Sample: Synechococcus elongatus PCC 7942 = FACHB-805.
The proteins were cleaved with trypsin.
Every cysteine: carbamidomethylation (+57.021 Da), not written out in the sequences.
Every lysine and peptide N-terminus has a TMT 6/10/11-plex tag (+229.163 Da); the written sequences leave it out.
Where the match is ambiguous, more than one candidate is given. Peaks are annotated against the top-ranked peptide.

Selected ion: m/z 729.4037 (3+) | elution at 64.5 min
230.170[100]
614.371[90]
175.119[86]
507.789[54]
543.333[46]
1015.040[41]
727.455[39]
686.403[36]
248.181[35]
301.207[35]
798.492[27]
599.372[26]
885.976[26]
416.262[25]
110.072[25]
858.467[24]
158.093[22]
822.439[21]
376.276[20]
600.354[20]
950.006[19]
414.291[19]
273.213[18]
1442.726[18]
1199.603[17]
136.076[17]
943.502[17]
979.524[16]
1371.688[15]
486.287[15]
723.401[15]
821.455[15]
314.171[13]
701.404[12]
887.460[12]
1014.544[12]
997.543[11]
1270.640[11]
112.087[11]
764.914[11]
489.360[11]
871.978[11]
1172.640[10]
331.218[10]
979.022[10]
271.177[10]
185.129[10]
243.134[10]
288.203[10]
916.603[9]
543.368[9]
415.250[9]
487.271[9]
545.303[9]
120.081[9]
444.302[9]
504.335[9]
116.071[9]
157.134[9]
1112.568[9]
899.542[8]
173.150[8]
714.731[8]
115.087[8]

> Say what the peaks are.
112.087 is imm R-NH3, 157.134 is internal AI-CO, 158.093 is y1-NH3, 175.119 is y1, 185.129 is internal AI, 230.170 is intact tag, 243.134 is internal LE, 271.177 is y2-NH3, 273.213 is a1, 288.203 is y2, 301.207 is b1, 314.171 is internal LEA, 414.291 is b2, 416.262 is y3, 507.789 is y8^2, 543.333 is b3, 545.303 is y4, 614.371 is b4, 723.401 is parent-H2O^3, 727.455 is b5, 764.914 is b13^2, 798.492 is b6, 821.455 is b14^2, 822.439 is y15^2, 858.467 is y7, 885.976 is b15^2, 899.542 is b7, 943.502 is y17^2, 950.006 is b16^2, 997.543 is y8-NH3, 1112.568 is y9-NH3, 1172.640 is b10, 1199.603 is y10-NH3, 1270.640 is y11-NH3, 1371.688 is y12-NH3, 1442.726 is y13-NH3

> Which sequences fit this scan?
ALEAIATASDREALEQLR - 99%

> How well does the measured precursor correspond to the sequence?
The error is -0.6 ppm, given a calculated m/z of 729.4041.

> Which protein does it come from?
Phenylalanine--tRNA ligase alpha subunit (pheS, Q31LH5), residues 19 to 36.

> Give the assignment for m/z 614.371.
The ion b4 accounts for m/z 614.371: the first 4 residues (ALEA), charge 1+.